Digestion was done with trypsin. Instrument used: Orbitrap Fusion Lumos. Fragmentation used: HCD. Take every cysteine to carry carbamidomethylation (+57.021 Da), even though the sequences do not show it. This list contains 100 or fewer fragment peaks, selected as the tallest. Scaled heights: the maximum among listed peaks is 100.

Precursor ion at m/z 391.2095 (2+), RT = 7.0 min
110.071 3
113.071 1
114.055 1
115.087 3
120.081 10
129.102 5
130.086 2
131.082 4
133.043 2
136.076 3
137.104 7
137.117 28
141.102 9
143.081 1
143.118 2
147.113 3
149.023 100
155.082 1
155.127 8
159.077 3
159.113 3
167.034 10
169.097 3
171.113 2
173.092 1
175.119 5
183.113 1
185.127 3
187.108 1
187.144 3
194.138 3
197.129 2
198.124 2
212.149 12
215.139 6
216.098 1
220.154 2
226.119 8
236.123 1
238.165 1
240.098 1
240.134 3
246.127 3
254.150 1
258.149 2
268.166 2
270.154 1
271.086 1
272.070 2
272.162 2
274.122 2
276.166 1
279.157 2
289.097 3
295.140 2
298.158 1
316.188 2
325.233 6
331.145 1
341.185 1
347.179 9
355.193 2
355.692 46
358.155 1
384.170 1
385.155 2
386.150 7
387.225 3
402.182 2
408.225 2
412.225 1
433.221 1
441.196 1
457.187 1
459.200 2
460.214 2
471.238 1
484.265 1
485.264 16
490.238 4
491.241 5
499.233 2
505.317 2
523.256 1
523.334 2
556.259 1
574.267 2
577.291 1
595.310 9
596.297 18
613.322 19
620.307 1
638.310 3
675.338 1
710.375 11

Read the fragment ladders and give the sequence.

Precursor m/z 391.2095 at 2+ works out to 780.404 Da neutral mass.

Series: y; read from: C-terminus; start: water plus a proton (19.018):
y1 155.127: +136.109 = K(+8.01)
y2 212.149: +57.022 = G
y3 325.233: +113.084 = L/I
y4 485.264: +160.031 = C(+57.02)
y5 613.322: +128.058 = Q
y6 710.375: +97.053 = P
Subtract the last y ion from the whole peptide (MH+): 71.04 = A

Beginning at a proton (1.007), read the b ions from the N-terminus:
b2 169.097: +168.090 = possibly A + P (order not shown)
b4 457.187: +288.090 = possibly C(+57.02) + Q (order not shown)
Taking water and the last b ion from MH+ leaves 306.21 = a gap (residues unknown)

APQCLGK(+8.01) is the matched peptide, and its calculated mass is 780.404 Da. These steps cannot tell L from I.

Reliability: confident, 99%
Assignments:
| m/z | ion |
|---|---|
| 133.043 | C(cam) immonium |
| 137.117 | y(1)-18 |
| 141.102 | a(2) |
| 155.127 | y(1) |
| 169.097 | b(2) |
| 194.138 | y(2)-18 |
| 212.149 | y(2) |
| 325.233 | y(3) |
| 331.145 | int(CLG) |
| 347.179 | y(6)-17(2+) |
| 355.692 | y(6)(2+) |
| 386.150 | int(PQC) |
| 402.182 | int(QCL) |
| 457.187 | b(4) |
| 459.200 | int(QCLG) |
| 485.264 | y(4) |
| 499.233 | int(PQCL) |
| 556.259 | int(PQCLG) |
| 596.297 | y(5)-17 |
| 613.322 | y(5) |
| 710.375 | y(6) |